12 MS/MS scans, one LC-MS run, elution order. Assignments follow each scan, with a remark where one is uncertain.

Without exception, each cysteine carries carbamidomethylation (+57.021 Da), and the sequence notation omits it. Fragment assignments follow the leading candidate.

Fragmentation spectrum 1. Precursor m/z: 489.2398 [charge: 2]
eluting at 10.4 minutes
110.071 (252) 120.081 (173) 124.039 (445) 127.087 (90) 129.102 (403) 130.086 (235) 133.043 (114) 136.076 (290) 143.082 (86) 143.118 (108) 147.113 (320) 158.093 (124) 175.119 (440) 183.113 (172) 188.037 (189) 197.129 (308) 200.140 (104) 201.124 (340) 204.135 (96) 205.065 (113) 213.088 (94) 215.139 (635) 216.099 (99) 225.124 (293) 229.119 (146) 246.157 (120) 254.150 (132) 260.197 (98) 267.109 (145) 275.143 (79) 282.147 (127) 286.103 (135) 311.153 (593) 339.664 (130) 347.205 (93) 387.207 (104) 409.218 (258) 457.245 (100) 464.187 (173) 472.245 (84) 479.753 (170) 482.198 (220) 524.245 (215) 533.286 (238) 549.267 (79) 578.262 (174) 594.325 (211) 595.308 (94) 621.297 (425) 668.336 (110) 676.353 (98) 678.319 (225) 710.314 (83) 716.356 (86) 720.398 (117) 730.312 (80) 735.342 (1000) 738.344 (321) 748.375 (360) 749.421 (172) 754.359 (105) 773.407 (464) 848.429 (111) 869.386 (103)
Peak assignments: y1 +R = 175.119; y2 +A = 246.157; y3 +Y = 409.218; y4 +D = 524.245; y5 +P = 621.297; y5++ = 311.153; y6 +G = 678.319; y6++ = 339.664; y7 +G = 735.342; y8 +L = 848.429; y1-NH3 = 158.093; b2-H2O = 225.124; b3-H2O = 282.147; a2 = 215.139; Imm-Y = 136.076
Sequence: ELGGPDYAR
Reliability: 0.99
Probable second peptide in the scan: HEQSIDCGGGYIK (3+, m/z 488.56): y1 = 147.113; y2 = 260.197; b2 = 267.109; b4 = 482.198; y6 = 594.325; b6 = 710.314; y7 = 754.359; y8 = 869.386

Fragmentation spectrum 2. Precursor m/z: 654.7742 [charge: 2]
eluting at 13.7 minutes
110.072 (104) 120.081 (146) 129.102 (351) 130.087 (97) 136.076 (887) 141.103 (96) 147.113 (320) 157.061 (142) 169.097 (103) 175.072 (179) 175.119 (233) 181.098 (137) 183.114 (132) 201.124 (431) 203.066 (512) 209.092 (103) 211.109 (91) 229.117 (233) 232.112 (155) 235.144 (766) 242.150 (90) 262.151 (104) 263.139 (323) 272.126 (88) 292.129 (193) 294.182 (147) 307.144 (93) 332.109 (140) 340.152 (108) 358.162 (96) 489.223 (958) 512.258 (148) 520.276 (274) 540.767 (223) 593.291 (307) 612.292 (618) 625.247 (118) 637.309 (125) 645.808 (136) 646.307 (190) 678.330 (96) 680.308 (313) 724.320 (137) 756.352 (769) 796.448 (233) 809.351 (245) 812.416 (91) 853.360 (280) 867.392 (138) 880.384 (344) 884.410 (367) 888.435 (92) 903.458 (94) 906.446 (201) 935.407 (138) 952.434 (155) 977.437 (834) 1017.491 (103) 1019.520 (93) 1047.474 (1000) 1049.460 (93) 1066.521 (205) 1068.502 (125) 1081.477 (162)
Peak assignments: y1 +K = 147.113; y2 +F = 294.182; y4 +PE = 520.276; y5 +C = 680.308; y6 +E = 809.351; y7 +A = 880.384; y8 +P = 977.437; y8++ = 489.223; b2 +SD = 203.066; b3 +E = 332.109; y1-H2O = 129.102; y1-NH3 = 130.087; a2 = 175.072; Imm-F = 120.081
Sequence: SDEPAECPEFK
Reliability: 0.99
Probable second peptide in the scan: EVEVEVESM(+15.99)DK (2+, m/z 655.30): b2 = 229.117; b3 = 358.162; y5 = 625.247; y6 = 724.320; y7 = 853.360; y8 = 952.434; y9 = 1081.477

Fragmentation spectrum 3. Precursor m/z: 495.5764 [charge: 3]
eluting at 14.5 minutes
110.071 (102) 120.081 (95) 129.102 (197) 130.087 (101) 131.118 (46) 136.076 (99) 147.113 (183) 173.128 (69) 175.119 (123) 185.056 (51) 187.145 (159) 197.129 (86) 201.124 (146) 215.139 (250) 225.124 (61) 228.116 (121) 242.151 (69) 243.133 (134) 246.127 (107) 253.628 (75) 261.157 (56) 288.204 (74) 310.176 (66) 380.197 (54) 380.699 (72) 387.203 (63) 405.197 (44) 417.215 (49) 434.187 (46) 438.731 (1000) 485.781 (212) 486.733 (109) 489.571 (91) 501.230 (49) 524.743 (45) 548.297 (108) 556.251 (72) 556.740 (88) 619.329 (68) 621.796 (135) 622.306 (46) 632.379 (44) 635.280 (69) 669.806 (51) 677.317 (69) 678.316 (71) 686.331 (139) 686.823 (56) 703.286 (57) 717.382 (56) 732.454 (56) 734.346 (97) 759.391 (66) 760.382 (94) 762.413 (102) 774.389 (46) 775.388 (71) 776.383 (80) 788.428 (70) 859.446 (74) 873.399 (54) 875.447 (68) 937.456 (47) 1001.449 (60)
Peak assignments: y1 +R = 175.119; y5 = 703.286; y7 +AV = 873.399; y8 +Q = 1001.449; y8++ = 501.230; y10++ +LQ = 621.796; y11++ +E = 686.331; b2 +IE = 243.133; y3-CH4SO = 387.203; y8-CH4SO = 937.456; y9-H2O++ = 556.251; y9-NH3++ = 556.740; y11-H2O++ = 677.317; b2-H2O = 225.124; a2 = 215.139; precursor-H2O+++ = 489.571; Imm-H = 110.071
Sequence: IELQQAVDHM(+15.99)ER
Reliability: 0.85
Competing matches: none of these (0.15)

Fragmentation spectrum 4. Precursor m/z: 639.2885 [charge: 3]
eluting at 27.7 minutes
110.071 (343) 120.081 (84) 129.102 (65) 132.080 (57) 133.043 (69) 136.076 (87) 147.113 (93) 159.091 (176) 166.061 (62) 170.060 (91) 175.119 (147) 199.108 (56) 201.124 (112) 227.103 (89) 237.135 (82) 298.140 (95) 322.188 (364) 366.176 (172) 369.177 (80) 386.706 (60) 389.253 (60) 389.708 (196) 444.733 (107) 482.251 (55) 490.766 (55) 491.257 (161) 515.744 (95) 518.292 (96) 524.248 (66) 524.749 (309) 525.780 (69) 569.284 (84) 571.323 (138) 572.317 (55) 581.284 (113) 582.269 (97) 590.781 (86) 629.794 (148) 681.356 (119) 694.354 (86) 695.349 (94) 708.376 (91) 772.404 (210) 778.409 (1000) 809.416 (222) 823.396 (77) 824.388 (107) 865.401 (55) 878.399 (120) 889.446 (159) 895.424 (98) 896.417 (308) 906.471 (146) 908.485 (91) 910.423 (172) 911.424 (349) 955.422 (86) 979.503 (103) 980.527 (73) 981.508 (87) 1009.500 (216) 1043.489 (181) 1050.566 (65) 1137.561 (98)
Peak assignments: y1 +K = 147.113; y7 = 772.404; y7++ = 386.706; y15++ = 865.401; y1-H2O = 129.102; Imm-H = 110.071; Imm-C(cam) = 133.043; Imm-W = 159.091
Sequence: WEAM(+15.99)HALECPCGPTLK
Reliability: 0.60
Competing matches: none of these (0.40)
Probable second peptide in the scan: DLHSELSGDFR (2+, m/z 638.30): y1 = 175.119; y2 = 322.188; b3 = 366.176; y6 = 694.354; y7 = 823.396; y8 = 910.423

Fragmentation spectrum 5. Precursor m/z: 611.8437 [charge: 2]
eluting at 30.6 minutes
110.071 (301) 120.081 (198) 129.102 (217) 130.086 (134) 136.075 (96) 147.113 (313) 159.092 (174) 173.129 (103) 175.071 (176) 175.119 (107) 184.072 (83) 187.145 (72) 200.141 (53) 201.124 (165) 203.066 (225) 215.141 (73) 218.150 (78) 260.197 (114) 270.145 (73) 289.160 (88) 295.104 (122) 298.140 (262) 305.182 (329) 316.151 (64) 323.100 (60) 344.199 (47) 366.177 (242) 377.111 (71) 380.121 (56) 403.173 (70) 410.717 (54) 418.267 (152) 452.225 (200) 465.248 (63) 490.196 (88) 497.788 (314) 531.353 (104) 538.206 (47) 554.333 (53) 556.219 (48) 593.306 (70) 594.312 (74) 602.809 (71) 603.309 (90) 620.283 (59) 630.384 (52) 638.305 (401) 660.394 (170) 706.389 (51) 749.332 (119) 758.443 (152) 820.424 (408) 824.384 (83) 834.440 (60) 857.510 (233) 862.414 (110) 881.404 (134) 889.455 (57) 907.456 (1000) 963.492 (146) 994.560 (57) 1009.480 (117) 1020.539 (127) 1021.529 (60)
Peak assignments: y1 +K = 147.113; y2 +I = 260.197; y5 +LQE = 630.384; y6 +Q = 758.443; y7 +V = 857.510; y8 +H = 994.560; y8++ = 497.788; y9++ +L = 554.333; b3 +DLH = 366.177; b4 +V = 465.248; b5 +Q = 593.306; b6 +L = 706.389; b7 +Q = 834.440; b8 +E = 963.492; y1-H2O = 129.102; y1-NH3 = 130.086; a2 = 201.124; Imm-H = 110.071
Sequence: DLHVQLQEIK
Reliability: 0.99

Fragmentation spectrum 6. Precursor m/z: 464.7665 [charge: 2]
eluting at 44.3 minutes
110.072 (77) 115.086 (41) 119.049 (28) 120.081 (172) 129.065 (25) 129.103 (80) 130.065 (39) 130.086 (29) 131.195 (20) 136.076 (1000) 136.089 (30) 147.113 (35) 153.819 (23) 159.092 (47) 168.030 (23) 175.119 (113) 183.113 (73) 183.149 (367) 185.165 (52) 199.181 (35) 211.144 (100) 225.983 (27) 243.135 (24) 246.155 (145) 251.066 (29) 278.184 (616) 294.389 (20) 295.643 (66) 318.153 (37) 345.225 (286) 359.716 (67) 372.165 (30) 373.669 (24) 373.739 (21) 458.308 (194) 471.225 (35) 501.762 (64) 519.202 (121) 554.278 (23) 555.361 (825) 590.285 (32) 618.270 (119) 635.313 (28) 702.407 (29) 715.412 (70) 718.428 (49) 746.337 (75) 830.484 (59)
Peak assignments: y1 +R = 175.119; y2 +A = 246.155; y3 +V = 345.225; y4 +I = 458.308; y5 +P = 555.361; y5++ = 278.184; y6 +Y = 718.428; y6++ = 359.716; b4 = 471.225; a2 = 183.113; internal PI-CO = 183.149; internal PI = 211.144; Imm-Y = 136.076
Sequence: (-17.03)-QVYPIVAR
Reliability: 0.99

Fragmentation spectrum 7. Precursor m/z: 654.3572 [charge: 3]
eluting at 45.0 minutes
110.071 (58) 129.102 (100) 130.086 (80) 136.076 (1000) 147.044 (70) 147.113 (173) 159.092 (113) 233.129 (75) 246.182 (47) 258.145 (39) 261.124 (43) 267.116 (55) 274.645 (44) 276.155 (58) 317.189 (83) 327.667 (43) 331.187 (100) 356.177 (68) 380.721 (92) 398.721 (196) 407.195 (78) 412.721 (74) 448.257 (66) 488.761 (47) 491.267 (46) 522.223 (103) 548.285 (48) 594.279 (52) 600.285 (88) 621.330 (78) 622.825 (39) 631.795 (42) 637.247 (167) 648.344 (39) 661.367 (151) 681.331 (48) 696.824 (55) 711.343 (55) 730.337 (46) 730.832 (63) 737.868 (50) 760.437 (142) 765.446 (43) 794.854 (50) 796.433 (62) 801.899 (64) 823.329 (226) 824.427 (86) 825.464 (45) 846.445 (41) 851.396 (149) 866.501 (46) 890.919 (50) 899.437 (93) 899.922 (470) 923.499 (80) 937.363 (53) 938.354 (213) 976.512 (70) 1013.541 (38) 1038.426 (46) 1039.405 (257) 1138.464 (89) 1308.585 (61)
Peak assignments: y1 +K = 147.113; y2 +V = 246.182; y14++ = 846.445; y16+++ +GL = 621.330; b11++ = 631.795; b12++ +V = 681.331; b13++ +I = 737.868; b14++ +Q = 801.899; y1-NH3 = 130.086; a2 = 129.102; precursor-H2O+++ = 648.344; Imm-H = 110.071
Sequence: VGLTHIMEHEDVIQIVK
Reliability: 0.90
Probable second peptide in the scan: YPIEHGIITNWDDMEK (3+, m/z 654.31): b2 = 261.124; y2 = 276.155; y3 = 407.195; y4 = 522.223; y5 = 637.247; y6 = 823.329; b8 = 923.499; y8 = 1038.426

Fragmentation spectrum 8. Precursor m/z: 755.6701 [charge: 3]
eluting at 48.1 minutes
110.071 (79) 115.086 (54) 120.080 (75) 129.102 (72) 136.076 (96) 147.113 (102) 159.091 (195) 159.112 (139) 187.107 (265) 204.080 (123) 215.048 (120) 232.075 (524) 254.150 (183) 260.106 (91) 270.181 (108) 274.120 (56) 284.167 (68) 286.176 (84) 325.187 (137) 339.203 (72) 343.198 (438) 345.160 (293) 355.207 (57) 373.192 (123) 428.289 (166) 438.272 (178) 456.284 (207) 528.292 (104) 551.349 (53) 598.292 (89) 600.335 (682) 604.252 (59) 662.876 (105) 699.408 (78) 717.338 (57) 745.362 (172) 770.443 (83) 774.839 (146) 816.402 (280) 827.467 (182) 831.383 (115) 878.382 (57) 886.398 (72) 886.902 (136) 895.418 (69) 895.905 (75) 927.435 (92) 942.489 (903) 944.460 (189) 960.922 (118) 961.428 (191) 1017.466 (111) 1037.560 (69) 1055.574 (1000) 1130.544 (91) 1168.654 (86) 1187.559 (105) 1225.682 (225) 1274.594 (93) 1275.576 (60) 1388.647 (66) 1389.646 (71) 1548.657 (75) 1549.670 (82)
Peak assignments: y1 +K = 147.113; y2 +H = 284.167; y3 +A = 355.207; y5 +NE = 598.292; y6 +F = 745.362; y6++ = 373.192; y7 +A = 816.402; y8 +Q = 944.460; y9 +W = 1130.544; y10 +G = 1187.559; y11 +S = 1274.594; y12 +N = 1388.647; y13 +C = 1548.657; y13++ = 774.839; y14++ +I = 831.383; y15++ +Q = 895.418; y16++ +M = 960.922; y17++ +L = 1017.466; b2 +AC = 232.075; b3 +L = 345.160; b5 +MQ = 604.252; b6 +I = 717.338; y1-H2O = 129.102; y8-NH3 = 927.435; y15-H2O++ = 886.398; y15-NH3++ = 886.902; a2 = 204.080; Imm-H = 110.071; Imm-F = 120.080; Imm-W = 159.091; y16++ M+1 = 961.428; y12 M+1 = 1389.646; y13 M+1 = 1549.670
Sequence: ACLMQICNSGWQAFNEAHK
Reliability: 0.99

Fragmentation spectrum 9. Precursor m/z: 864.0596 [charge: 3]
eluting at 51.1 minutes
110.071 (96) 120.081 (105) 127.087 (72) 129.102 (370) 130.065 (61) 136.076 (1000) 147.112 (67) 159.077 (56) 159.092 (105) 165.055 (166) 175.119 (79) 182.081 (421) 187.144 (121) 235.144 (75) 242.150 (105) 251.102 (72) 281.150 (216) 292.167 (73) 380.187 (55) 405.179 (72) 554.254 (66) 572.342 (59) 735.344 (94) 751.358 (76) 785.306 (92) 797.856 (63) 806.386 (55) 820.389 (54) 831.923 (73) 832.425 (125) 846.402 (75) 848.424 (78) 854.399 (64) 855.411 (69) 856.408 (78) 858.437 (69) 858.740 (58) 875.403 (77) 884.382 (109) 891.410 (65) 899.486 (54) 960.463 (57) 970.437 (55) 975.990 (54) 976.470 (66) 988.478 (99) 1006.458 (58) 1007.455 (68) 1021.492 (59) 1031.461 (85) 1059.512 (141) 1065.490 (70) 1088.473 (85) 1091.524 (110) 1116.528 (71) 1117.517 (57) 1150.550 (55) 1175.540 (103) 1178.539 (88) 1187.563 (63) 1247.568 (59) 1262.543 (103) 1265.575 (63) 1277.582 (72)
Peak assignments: y1 +Y = 182.081; y2 +V = 281.150; b8 = 820.389; b9 +A = 891.410; b10 +D = 1006.458; b11++ +T = 554.254; b12 +A = 1178.539; b13 +S = 1265.575; b13-H2O = 1247.568; b16-NH3++ = 797.856; b17-NH3++ = 854.399; b21-NH3++ = 1065.490; a2 = 159.077; a12 = 1150.550; Imm-Y = 136.076; b10 M+1 = 1007.455
Sequence: GEYKPTGSADTASMQSLYTASYVY
Reliability: 0.90

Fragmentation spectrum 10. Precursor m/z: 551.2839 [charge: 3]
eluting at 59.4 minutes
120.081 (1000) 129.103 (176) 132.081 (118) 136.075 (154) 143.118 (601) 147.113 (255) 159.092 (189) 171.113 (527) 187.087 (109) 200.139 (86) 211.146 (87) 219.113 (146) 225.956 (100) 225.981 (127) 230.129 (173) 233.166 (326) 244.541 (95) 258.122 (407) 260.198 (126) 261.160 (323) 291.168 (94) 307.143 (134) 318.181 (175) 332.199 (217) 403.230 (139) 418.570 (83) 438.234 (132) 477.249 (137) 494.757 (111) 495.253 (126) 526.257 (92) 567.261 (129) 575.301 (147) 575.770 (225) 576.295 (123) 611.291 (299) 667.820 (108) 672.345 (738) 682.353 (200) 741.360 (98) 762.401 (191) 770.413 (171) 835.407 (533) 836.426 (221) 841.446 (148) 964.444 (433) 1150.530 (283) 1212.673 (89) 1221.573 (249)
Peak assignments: y1 +K = 147.113; y3 +GS = 291.168; y4 +F = 438.234; y5 +H = 575.301; y6 +P = 672.345; y7 +Y = 835.407; y8 +E = 964.444; y9 +W = 1150.530; y9++ = 575.770; y10 +A = 1221.573; y10++ = 611.291; y11++ +L = 667.820; y12++ +F = 741.360; b2 +VA = 171.113; b3 +F = 318.181; y1-H2O = 129.103; y9-NH3++ = 567.261; a2 = 143.118; internal AF = 219.113; internal AW-CO = 230.129; internal FL-CO = 233.166; internal AW = 258.122; internal FL = 261.160; internal AFL = 332.199; Imm-F = 120.081; Imm-Y = 136.075; Imm-W = 159.092
Sequence: VAFLAWEYPHFGSK
Reliability: 0.90

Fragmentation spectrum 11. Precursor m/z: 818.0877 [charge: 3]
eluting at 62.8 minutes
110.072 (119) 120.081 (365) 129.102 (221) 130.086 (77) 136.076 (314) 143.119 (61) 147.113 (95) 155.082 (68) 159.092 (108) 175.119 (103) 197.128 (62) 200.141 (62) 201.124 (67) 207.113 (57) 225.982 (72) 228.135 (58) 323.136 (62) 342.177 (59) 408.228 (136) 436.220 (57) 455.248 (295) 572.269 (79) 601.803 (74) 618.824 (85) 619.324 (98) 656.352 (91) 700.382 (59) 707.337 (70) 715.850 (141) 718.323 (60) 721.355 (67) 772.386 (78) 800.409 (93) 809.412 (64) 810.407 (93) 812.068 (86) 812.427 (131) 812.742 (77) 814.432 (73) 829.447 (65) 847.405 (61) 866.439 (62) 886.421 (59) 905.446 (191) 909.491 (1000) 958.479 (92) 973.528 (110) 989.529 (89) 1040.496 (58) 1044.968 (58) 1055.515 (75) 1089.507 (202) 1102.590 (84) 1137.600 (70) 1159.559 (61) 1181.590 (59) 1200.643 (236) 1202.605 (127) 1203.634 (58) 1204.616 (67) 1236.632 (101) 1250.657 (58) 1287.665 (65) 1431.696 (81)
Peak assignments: y1 +R = 175.119; y6 = 656.352; y8 +GV = 812.427; y9 +P = 909.491; y9++ = 455.248; y12 +NNL = 1250.657; y19++ = 1055.515; b6 = 700.382; b8 +EE = 958.479; b9 +M = 1089.507; b10 +L = 1202.605; b10++ = 601.803; b12++ +NN = 715.850; b13++ +L = 772.386; b6-NH3++ = 342.177; b12-NH3++ = 707.337; Imm-H = 110.072
Sequence: KITEEVEEMLNNLPGVTSVHGR
Reliability: 0.90

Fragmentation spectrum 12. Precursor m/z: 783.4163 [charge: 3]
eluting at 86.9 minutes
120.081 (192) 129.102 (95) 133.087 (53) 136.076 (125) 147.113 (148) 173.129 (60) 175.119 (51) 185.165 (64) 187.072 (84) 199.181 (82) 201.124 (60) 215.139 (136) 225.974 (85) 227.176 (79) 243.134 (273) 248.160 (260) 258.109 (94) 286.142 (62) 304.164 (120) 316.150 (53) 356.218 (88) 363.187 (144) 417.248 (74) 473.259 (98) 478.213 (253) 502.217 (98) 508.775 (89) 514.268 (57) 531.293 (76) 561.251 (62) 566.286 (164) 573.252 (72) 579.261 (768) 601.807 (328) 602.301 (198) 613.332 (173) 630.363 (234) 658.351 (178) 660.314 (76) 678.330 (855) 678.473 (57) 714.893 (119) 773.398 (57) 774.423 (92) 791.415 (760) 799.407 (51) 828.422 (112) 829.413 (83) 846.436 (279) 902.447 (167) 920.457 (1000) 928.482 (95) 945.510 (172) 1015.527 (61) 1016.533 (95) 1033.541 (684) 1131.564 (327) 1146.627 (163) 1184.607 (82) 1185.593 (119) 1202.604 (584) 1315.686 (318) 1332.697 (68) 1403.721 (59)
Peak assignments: y1 +K = 147.113; y2 +T = 248.160; y3 +D = 363.187; y4 +D = 478.213; y5 +T = 579.261; y6 +V = 678.330; y7 +L = 791.415; y8 +E = 920.457; y9 +L = 1033.541; y10 +L = 1146.627; y12 +DA = 1332.697; y13 +A = 1403.721; b3 +FGV = 304.164; b4 +L = 417.248; b5 +N = 531.293; b6 +V = 630.363; b8 +SE = 846.436; b9 +V = 945.510; b10 +A = 1016.533; b11 +D = 1131.564; b12 +A = 1202.604; b13 +L = 1315.686; y1-H2O = 129.102; y5-H2O = 561.251; y6-H2O = 660.314; y7-H2O = 773.398; y8-H2O = 902.447; y9-H2O = 1015.527; b5-NH3 = 514.268; b6-NH3 = 613.332; b8-H2O = 828.422; b8-NH3 = 829.413; b9-NH3 = 928.482; b12-H2O = 1184.607; b12-NH3 = 1185.593; internal VT-CO = 173.129; internal AD = 187.072; internal LL-CO = 199.181; internal VT = 201.124; internal LE-CO = 215.139; internal LL = 227.176; internal LE = 243.134; internal ADA = 258.109; internal VAD = 286.142; internal VSE = 316.150; internal LLE = 356.218; Imm-F = 120.081
Sequence: FGVLNVSEVADALLELVTDDTK
Reliability: 0.98

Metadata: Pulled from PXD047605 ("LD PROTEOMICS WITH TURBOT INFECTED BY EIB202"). Sample origin: Scophthalmus maximus. Conditions of this sample: material: liver lipid droplets; time: 48 hours post-injection; treatment: PBS injection (control). For digestion, trypsin was used. Acquisition: HCD on Q Exactive HF.